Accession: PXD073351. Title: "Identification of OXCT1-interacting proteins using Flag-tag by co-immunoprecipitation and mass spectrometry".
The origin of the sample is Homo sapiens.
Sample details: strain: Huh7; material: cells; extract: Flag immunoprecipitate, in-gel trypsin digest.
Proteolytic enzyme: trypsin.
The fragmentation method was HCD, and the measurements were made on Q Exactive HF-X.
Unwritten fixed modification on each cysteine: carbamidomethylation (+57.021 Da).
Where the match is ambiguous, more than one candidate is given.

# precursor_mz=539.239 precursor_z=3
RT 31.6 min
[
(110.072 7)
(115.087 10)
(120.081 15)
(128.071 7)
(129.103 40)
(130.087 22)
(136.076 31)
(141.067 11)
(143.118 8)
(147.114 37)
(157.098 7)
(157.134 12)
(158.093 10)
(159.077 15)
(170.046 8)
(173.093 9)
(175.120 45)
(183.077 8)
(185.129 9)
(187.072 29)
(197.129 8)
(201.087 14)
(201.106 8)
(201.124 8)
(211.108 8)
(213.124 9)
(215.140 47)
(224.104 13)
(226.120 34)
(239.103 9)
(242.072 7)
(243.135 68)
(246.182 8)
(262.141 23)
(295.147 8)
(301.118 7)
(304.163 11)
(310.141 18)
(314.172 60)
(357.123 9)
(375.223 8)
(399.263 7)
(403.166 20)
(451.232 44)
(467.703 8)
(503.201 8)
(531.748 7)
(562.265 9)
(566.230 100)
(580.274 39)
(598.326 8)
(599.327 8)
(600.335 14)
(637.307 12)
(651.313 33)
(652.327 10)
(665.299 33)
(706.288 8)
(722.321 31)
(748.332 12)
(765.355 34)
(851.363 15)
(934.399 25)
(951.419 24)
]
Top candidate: M[+15.9949]VS[-18.0106]SYVGENAEFER
Confidence in the match: 0.40
Other candidates: M[+15.9949]VSS[-18.0106]YVGENAEFER [0.40]
Source protein: Succinyl-CoA:3-ketoacid coenzyme A transferase 1, mitochondrial (OXCT1, P55809)
Species: Homo sapiens
Precursor neutral mass: 1614.695 Da
Peaks accounted for under the best match: Imm-F (120.081) | int. VG-CO (129.103) | Imm-Y (136.076) | int. VG (157.098) | y1-NH3 (158.093) | int. GE-CO (159.077) | int. AE-CO (173.093) | y1 (175.120) | int. AE-H2O (183.077) | int. GE (187.072) | int. AE (201.087) | y3^2 (226.120) | y2 (304.163) | b4 (403.166) | y3 (451.232) | y8-NH3^2 (467.703) | y4-H2O (562.265) | b5 (566.230) | y4 (580.274) | a6 (637.307) | y5 (651.313) | b6 (665.299) | b7 (722.321) | y6-NH3 (748.332) | y6 (765.355) | b8 (851.363) | y8-NH3 (934.399) | y8 (951.419)